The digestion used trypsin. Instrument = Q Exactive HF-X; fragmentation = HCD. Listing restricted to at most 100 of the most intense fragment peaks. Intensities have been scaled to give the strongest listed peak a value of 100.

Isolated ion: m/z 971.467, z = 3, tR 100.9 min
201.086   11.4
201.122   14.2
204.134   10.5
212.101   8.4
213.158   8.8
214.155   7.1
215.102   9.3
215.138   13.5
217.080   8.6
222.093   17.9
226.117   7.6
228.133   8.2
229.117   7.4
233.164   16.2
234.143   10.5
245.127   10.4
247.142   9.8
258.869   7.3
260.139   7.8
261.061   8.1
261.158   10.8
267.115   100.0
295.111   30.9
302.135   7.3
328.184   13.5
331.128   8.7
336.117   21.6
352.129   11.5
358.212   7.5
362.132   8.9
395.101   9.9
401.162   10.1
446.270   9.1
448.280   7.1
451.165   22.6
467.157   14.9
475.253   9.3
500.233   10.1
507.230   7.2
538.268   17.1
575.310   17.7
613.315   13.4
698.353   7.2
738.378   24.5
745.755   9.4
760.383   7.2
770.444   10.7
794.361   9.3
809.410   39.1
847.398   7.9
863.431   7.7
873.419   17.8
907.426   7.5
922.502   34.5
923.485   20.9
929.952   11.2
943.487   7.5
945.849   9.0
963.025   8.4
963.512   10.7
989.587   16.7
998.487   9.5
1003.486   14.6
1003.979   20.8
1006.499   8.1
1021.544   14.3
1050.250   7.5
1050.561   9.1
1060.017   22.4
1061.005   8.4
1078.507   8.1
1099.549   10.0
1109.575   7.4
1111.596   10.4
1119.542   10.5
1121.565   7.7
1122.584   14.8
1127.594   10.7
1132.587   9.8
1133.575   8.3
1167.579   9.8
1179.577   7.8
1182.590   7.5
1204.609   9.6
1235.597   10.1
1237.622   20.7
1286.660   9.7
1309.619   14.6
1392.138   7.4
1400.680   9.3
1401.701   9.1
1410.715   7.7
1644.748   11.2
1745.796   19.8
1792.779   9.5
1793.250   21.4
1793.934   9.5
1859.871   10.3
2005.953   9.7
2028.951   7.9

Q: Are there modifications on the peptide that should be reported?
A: No, none to report.

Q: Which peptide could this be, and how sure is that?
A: MYGDLDVLFLTDEYDTVLAYENKGK
Probability correct: 0.99

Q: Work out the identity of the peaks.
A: y2 (204.134) | y4 (446.270) | y5 (575.310) | y6 (738.378) | y7 (809.410) | y8 (922.502) | y9 (1021.544) | y11 (1237.622) | y12 (1400.680) | y14 (1644.748) | y15 (1745.796) | y15²⁺ (873.419) | y16²⁺ (929.952) | y17 (2005.953) | y17²⁺ (1003.486) | y18²⁺ (1060.017) | y19²⁺ (1109.575) | y23²⁺ (1309.619) | b2 (295.111) | b3 (352.129) | b4 (467.157) | b8 (907.426) | b10 (1167.579) | a2 (267.115) | internal-LDV (328.184) | internal-YGD (336.117) | internal-GDLD (401.162) | internal-DVLF (475.253)